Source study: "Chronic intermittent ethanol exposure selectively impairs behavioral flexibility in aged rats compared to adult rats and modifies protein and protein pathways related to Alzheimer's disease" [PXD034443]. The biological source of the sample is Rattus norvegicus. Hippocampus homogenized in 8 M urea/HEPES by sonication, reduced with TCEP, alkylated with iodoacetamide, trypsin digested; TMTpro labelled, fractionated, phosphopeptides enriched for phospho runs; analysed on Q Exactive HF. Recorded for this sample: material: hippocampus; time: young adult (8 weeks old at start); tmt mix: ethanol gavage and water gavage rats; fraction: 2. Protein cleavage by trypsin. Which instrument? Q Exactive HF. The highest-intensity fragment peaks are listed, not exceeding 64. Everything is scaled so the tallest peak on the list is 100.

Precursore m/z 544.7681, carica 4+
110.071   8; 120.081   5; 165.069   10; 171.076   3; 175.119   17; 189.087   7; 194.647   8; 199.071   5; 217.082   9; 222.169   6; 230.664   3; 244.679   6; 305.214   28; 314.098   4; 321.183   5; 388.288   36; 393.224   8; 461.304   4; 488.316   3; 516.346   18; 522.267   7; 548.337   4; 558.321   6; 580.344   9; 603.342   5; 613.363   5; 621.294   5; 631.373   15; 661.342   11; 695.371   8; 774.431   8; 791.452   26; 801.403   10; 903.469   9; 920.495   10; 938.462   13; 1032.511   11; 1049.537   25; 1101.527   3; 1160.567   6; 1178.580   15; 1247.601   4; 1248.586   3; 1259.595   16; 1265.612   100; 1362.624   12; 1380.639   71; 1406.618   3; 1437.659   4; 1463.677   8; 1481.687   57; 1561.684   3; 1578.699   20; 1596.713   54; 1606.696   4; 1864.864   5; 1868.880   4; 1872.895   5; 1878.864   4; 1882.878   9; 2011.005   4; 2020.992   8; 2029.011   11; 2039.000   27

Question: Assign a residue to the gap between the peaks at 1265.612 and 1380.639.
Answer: The interval measures 115.027 and matches aspartate (D), residue mass 115.027.

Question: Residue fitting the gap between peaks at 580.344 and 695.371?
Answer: The gap equals 115.027 and corresponds to aspartate (D), which has a residue mass of 115.027.

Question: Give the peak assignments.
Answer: y1 +R 175.119, y3 +AF 393.224, y4 +E 522.267, y6 +IR 791.452, y7 +E 920.495, y8 +E 1049.537, y9 +E 1178.580, y10 +S 1265.612, y11 +D 1380.639, y12 +T 1481.687, y13 +D 1596.713, y14 +K(+304.21) 2029.011, b2 +M(+15.99)K(+304.21) 580.344, b3 +D 695.371, y5-NH3 661.342, y6-NH3 774.431, y7-NH3 903.469, y8-NH3 1032.511, y9-H2O 1160.567, y10-H2O 1247.601, y10-NH3 1248.586, y11-H2O 1362.624, y12-H2O 1463.677, y13-H2O 1578.699, y14-H2O 2011.005, b2-CH4SO 516.346, b3-CH4SO 631.373, internal DT-CO 189.087, internal DT-H2O 199.071, internal DT 217.082, internal K(+304.21)D 548.337, Imm-F 120.081, tag ion 305.214

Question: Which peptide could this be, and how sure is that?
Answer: M(+15.99)K(+304.21)DTDSEEEIREAFR - high

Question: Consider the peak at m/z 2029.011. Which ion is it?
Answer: m/z 2029.011 corresponds to y14, i.e. the last 14 residues (KDTDSEEEIREAFR), charge 1+.

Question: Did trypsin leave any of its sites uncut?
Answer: 2 missed, following K2 and R11.

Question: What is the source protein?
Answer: Calmodulin-1 (Calm1, P0DP29), residues 77 to 91 (shared; other genes: 4).

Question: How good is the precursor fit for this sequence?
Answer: Expected m/z 544.7682; deviation -0.3 ppm.